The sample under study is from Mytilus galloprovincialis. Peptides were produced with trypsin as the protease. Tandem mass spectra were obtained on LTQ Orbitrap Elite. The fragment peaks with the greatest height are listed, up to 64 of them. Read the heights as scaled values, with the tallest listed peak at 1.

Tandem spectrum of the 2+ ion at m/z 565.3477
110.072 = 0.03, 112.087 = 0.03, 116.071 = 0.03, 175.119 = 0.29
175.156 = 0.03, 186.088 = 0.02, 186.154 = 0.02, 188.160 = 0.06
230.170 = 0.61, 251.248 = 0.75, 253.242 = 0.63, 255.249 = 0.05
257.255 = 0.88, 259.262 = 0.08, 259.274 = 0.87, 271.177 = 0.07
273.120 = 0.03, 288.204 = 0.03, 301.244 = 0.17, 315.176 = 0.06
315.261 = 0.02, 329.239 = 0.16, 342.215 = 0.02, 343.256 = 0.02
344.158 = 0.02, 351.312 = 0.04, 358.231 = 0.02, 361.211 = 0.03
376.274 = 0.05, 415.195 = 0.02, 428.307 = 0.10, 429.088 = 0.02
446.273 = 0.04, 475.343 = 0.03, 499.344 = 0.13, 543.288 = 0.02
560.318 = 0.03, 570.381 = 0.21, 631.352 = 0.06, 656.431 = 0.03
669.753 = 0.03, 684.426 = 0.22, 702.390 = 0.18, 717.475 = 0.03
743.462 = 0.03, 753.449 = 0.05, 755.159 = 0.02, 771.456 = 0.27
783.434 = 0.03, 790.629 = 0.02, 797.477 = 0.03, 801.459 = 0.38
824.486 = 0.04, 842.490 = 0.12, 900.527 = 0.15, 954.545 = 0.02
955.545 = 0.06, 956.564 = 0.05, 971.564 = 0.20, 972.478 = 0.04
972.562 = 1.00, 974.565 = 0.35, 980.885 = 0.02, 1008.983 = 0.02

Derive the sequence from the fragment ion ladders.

Precursor: m/z 565.3477; charge: 2+; neutral mass: 1128.681 Da.

Stepping through the y ions from the C-terminus, beginning from water plus a proton (19.018):
y1 175.119: +156.101 = R
y2 288.204: +113.085 = L/I
y4 446.273: +158.069 = a gap that fits A + S, or G + T (order open)
y5 560.318: +114.045 = N
y6 631.352: +71.034 = A
y7 702.390: +71.038 = A
y8 801.459: +99.069 = V
MH+ minus the last y ion: 328.23 = V with the terminal +229.16

b ladder from the N-terminus, baseline proton = 1.007:
b1 329.239: +328.232 = V with the terminal +229.16
b2 428.307: +99.068 = V
b3 499.344: +71.037 = A
b4 570.381: +71.037 = A
b5 684.426: +114.045 = N
b6 771.456: +87.030 = S
b7 842.490: +71.034 = A
Between the last b ion and the whole peptide (MH+ - H2O): 269.19 = a gap that fits L/I + R (order open)

The peptide that matches is (tmt)-VVAANSALR, with a calculated mass of 1128.682 Da. The masses do not tell L from I, so that choice is not read from the ladders.

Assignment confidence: very high, 99%
Matched peaks: 175.119 y1, 288.204 y2, 446.273 y4, 560.318 y5, 631.352 y6, 702.390 y7, 801.459 y8, 329.239 b1, 428.307 b2, 499.344 b3, 570.381 b4, 684.426 b5, 771.456 b6, 842.490 b7, 271.177 y2-NH3, 342.215 y3-NH3, 543.288 y5-NH3, 753.449 b6-H2O, 824.486 b7-H2O, 301.244 a1, 656.431 a5, 743.462 a6, 273.120 int(ANS), 344.158 int(AANS), 112.087 immonium R-NH3, 230.170 cleaved tag